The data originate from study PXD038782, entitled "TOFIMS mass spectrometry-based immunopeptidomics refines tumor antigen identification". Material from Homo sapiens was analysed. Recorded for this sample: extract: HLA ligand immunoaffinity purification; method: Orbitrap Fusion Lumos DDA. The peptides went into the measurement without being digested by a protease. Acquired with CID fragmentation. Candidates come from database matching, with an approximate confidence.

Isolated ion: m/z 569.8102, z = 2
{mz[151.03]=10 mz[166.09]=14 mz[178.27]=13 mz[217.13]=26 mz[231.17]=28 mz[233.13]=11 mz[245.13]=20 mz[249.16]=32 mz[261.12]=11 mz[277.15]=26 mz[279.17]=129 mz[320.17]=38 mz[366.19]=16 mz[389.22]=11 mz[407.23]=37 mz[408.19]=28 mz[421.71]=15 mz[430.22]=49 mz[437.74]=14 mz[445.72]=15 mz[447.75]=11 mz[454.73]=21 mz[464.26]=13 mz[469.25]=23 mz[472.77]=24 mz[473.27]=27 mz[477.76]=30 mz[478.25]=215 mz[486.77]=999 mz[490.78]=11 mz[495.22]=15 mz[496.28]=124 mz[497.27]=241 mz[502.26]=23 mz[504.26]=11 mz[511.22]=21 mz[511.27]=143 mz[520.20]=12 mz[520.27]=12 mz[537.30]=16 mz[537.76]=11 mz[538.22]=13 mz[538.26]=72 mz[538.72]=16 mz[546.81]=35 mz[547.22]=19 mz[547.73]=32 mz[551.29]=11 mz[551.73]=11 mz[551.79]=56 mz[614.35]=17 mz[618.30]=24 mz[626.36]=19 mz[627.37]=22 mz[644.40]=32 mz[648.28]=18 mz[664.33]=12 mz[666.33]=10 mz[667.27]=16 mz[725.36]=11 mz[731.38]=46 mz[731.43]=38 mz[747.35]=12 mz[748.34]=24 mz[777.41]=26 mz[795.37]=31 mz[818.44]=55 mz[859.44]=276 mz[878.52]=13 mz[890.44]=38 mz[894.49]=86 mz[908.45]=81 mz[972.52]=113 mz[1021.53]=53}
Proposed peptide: FPYSGDKILV (0.99)
Modified residues: none
Chemical formula: C55H83N11O15
Calculated mass: 1137.6070 Da
Precursor error: -1.0 ppm
Intensity explained: 22%
Bonds covered: 8 of 9
Source protein: Versican core protein (VCAN, P13611)
Protein positions: 656-665
Precursor neutral mass: 1137.606 Da
Assignments: 217.13 a2, 231.17 y2, 245.13 b2, 408.19 b3, 445.72 b8-H2O++, 447.75 y8++, 454.73 b8++, 495.22 b4, 496.28 y9++, 502.26 b9-H2O++, 511.27 b9++, 520.20 int(PYSGD), 627.37 y6-NH3, 644.40 y6, 667.27 b6, 731.43 y7, 795.37 b7, 890.44 b8-H2O, 894.49 y8, 908.45 b8, 1021.53 b9
Another precursor seems to contribute: RYPSNLQLF (2+), giving 166.09 y1, 279.17 y2, 320.17 b2, 407.23 y3, 618.30 b5, 731.38 b6, 818.44 y7, 859.44 b7, 972.52 b8